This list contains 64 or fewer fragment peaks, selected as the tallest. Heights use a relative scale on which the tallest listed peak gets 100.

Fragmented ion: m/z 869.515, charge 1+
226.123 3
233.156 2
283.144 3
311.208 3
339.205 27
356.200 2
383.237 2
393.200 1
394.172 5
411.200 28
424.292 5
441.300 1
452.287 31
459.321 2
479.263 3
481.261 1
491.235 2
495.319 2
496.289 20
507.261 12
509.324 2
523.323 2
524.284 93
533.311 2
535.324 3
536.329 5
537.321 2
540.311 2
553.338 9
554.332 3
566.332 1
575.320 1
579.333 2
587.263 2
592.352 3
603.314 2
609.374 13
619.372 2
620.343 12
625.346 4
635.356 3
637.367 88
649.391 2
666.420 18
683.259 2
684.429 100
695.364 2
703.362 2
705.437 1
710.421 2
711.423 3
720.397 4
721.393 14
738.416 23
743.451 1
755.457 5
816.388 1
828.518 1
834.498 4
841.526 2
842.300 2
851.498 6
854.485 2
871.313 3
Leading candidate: NAPQIITI (probable, 85%); or PQGQLLTL (unlikely, 10%)
More than one peptide fits the precursor and some of the fragments.
Calculated monoisotopic mass: 868.5018 Da | Cleavages seen: 7 of 7 | From protein: Ubiquitin carboxyl-terminal hydrolase 54 (USP54, Q70EL1) | Species: Homo sapiens | Order not shown by the fragments: none
Peak labels (top candidate): 684.43 y6 | 524.28 b5 | 637.37 b6 | 452.29 internal-PQII | 411.20 b4 | 339.21 internal-PQI | 738.42 b7 | 496.29 a5 | 666.42 y6-18 | 721.39 b7-17 | 609.37 a6 | 507.26 b5-17 | 620.34 b6-17 | 553.34 internal-PQIIT | 851.50 parent-18 | 755.46 y7 | 394.17 b4-17 | 720.40 b7-18 | 554.33 internal-PQIIT 13C | 226.12 internal-PQ | 283.14 b3 | 459.32 y4 | 710.42 a7

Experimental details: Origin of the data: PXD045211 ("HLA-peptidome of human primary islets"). Organism(s): Homo sapiens. Protease treatment was omitted before the peptides were measured. Instrument for these spectra: timsTOF SCP.